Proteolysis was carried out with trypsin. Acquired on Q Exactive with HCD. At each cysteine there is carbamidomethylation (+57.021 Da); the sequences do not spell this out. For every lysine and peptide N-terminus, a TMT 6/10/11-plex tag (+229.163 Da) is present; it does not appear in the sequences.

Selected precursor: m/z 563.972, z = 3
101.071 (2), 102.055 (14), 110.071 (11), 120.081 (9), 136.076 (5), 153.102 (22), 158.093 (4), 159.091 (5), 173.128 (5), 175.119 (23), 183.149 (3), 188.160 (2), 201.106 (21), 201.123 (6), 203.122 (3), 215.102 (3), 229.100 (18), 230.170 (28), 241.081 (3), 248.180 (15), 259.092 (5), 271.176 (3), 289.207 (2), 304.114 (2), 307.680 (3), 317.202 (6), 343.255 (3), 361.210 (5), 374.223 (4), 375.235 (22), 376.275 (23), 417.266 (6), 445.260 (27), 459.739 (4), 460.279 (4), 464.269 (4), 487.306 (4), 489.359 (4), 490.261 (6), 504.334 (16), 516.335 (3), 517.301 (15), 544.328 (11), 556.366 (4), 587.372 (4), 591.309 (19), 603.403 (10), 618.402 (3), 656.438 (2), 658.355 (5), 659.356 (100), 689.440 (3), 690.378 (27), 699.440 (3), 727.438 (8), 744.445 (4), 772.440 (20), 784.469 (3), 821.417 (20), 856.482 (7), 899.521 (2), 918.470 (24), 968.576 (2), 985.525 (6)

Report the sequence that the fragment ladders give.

Neutral precursor mass: 1688.894 Da, from m/z 563.972 at charge 3+.

y-ion series, C-terminus onward, starting at 19.018 (water plus a proton):
y1 175.119: +156.101 = R
y3 375.235: +200.116 = perhaps L/I + S, or T + V (order unknown)
y4 490.261: +115.026 = D
y5 591.309: +101.048 = T
y6 690.378: +99.069 = V
y7 821.417: +131.039 = M
y8 918.470: +97.053 = P
Delta (MH+ - last y): 771.43 = a gap (residues unknown)

b ions in order from the N-terminus, measured from a proton (1.007):
b1 317.202: +316.195 = S with the terminal +229.16
b2 374.223: +57.021 = G
b3 445.260: +71.037 = A
b4 544.328: +99.068 = V
b5 659.356: +115.028 = D
b6 772.440: +113.084 = L/I

What the steps support is SGAVDLPMVTD<200.116>R; they leave the rest open. L stands for leucine or isoleucine, which have the same mass.

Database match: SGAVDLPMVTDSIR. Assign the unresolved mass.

SI weighs 200.116, for the gap of 200.116.
The whole peptide comes to 1688.897 Da, against 1688.894 measured.

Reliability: almost certain
Assigned peaks: 659.356 [b5] | 230.170 [cleaved tag] | 690.378 [y6] | 445.260 [b3] | 918.470 [y8] | 175.119 [y1] | 375.235 [y3] | 201.106 [PM-CO internal] | 772.440 [b6] | 821.417 [y7] | 591.309 [y5] | 229.100 [PM internal] | 544.328 [b4] | 201.123 [VT internal] | 490.261 [y4] | 417.266 [a3] | 317.202 [b1] | 173.128 [VT-CO internal] | 744.445 [a6] | 374.223 [b2] | 158.093 [y1-NH3] | 459.739 [y8(2+)] | 215.102 [VD internal] | 271.176 [y2-NH3] | 516.335 [a4] | 304.114 [TDS internal] | 289.207 [a1]